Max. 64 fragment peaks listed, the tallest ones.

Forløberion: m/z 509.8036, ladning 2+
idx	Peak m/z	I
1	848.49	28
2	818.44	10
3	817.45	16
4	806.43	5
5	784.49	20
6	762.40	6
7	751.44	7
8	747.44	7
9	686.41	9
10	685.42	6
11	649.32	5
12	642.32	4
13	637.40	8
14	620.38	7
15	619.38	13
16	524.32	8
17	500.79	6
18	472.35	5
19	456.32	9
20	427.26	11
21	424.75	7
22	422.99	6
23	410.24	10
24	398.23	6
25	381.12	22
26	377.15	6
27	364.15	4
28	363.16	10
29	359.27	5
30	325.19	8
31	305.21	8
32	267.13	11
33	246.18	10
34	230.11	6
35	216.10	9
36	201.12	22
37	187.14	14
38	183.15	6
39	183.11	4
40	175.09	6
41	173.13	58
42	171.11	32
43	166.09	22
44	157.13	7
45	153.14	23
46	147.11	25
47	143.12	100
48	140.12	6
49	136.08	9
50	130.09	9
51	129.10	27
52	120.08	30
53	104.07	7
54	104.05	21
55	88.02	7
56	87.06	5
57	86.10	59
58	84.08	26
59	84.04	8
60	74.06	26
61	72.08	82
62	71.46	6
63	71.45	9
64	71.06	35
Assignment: AVTQM[Oxidation]ILVK
Estimated confidence: almost certain
Modifications: oxidation on M5; Formula: C45H83N11O13S; Theoretical neutral mass: 1017.5893 Da; Mass error: +3.3 ppm; Intensity explained: 61%; From protein: CD109 antigen (CD109, Q6YHK3); Position in protein: 844-852; Organism: Homo sapiens; Observed mass: 1017.593 Da; Residues the ladder does not order: A1-V2
What each peak is:
72.08: imm(V)
74.06: imm(T)
84.04: imm(Q-17)
84.08: imm(K-17)
86.10: imm(L/I)
104.05: imm(M)
129.10: y1-18
130.09: y1-17
143.12: a2
147.11: y1
171.11: b2
173.13: internal-VT-28
183.11: internal-VT-18
201.12: internal-VT
230.11: internal-TQ
246.18: y2
359.27: y3
377.15: internal-TQM[Oxidation]
424.75: y7^2
472.35: y4
500.79: precursor-18^2
619.38: y5
642.32: b6-18
747.44: y6
784.49: y7-64
848.49: y7

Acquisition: The sample derives from Homo sapiens. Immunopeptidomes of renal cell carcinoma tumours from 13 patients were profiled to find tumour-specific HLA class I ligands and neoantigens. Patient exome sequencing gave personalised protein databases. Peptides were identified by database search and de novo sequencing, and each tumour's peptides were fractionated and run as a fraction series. Undigested sample; no protease applied. Instrument = Q Exactive HF.